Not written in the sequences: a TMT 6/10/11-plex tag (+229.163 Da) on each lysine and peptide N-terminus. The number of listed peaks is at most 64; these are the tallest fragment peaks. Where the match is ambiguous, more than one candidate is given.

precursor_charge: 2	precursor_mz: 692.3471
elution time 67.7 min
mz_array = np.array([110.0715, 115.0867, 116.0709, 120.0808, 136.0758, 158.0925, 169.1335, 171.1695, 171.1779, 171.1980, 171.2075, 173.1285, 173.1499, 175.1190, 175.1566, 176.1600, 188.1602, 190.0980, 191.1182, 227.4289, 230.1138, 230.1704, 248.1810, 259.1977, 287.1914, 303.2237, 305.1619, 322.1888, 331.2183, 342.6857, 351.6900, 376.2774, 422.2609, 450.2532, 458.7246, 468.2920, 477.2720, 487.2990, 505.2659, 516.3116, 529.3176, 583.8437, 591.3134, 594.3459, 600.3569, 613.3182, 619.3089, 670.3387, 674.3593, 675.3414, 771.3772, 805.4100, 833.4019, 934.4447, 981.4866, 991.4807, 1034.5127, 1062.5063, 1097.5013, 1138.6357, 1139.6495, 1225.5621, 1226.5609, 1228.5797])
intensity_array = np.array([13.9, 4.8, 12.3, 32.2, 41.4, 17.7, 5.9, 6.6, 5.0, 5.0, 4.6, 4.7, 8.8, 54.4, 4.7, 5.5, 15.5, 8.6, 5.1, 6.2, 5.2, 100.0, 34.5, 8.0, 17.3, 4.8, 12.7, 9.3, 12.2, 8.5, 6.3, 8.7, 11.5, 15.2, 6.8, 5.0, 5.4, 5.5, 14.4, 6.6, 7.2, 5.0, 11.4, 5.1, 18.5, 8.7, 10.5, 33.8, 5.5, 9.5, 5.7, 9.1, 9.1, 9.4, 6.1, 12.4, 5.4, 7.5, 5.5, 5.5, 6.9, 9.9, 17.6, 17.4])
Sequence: GYYGYTGAFR (99%)
Bonds covered: 9 of 9
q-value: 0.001
Neutral mass: 1382.680 Da
Specificity: one end was not made by the enzyme
Residues the ladder does not order: none
Peak assignments:
230.1704: intact tag
175.1190: y1
136.0758: immonium Y
670.3387: b4
120.0808: immonium F
158.0925: y1-NH3
287.1914: b1
450.2532: b2
305.1619: y2-NH3
991.4807: b7
422.2609: a2
934.4447: b6
322.1888: y2
805.4100: a5
833.4019: b5
613.3182: b3
259.1977: a1
1062.5063: b8
771.3772: y7
1097.5013: y9
1034.5127: a8
230.1138: int(TGA)

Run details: Organism: Homo sapiens. Sample details: strain: HUDEP2; material: cells; mixed conditions: wild type and HBB knockout. Peptides were produced with trypsin as the protease. The spectra come from LTQ Orbitrap, and fragmentation was by HCD.